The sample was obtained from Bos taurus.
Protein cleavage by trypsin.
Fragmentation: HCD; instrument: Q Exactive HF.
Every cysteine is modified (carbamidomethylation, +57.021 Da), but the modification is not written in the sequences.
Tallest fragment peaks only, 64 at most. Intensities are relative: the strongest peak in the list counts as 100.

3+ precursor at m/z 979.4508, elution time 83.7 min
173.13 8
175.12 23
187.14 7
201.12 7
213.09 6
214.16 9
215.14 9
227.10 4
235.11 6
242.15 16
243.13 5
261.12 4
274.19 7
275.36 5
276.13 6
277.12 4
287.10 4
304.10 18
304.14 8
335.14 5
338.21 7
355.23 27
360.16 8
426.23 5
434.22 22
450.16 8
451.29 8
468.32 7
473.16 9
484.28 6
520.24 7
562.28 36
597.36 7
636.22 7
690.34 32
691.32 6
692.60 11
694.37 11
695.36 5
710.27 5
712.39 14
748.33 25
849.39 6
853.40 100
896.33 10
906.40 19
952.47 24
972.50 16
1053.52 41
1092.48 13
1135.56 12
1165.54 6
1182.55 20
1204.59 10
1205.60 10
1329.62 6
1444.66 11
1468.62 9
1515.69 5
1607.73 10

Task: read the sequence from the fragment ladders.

The precursor sits at m/z 979.4508 with charge 3+, so the neutral mass is 2935.331 Da.

Take water plus a proton (19.018) as the start and read the y series from the C-terminus:
y1 175.12: +156.10 = R
y2 274.19: +99.07 = V
y3 434.22: +160.03 = C(+57.02)
y4 562.28: +128.06 = Q
y5 690.34: +128.06 = Q
y6 853.40: +163.06 = Y
y7 952.47: +99.07 = V
y8 1053.52: +101.05 = T
y9 1182.55: +129.03 = E
y10 1329.62: +147.07 = F
y11 1444.66: +115.04 = D
y12 1515.69: +71.03 = A
Remainder from the last y ion to MH+: 1420.65 = an open gap

b series read N-terminus first; origin at a proton (1.007):
b2 242.15: +241.14 = a gap that fits L/I + Q (order open)
b3 355.23: +113.08 = L/I
b4 468.32: +113.09 = L/I
b5 597.36: +129.04 = E
b6 712.39: +115.03 = D
b8 972.50: +260.11 = a gap that fits L/I + M(+15.99), or P + Y (order open)
b9 1135.56: +163.06 = Y
b 1607.73: +472.17 = an open gap

Joining the ladders at b 1135.56 and y 1515.69: 286.10 = an open gap

From these steps alone: <gap 241.14>LLED<gap 260.11>Y<gap 286.10>ADFETVYQQCVR. Read L as L or I.

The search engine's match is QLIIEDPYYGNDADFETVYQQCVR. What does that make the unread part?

- QL: calculated 241.143, observed 241.14
- PY: calculated 260.116, observed 260.11
- GND: calculated 286.091, observed 286.10
The peptide's calculated mass is 2935.333 Da.

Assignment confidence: 99%
Explained peaks: internal TV-CO 173.13; y1 175.12; internal TV 201.12; internal DP 213.09; a2 214.16; b2 242.15; y2 274.19; internal FE 277.12; internal GND 287.10; internal YGN 335.14; b3-NH3 338.21; b3 355.23; y3 434.22; internal YGND 450.16; b4-NH3 451.29; b4 468.32; y4 562.28; b5 597.36; y5 690.34; b6-H2O 694.37; b6-NH3 695.36; b6 712.39; y6 853.40; y7 952.47; b8 972.50; y8 1053.52; b9 1135.56; y9-NH3 1165.54; y9 1182.55; y10 1329.62; y11 1444.66; y12 1515.69; b14 1607.73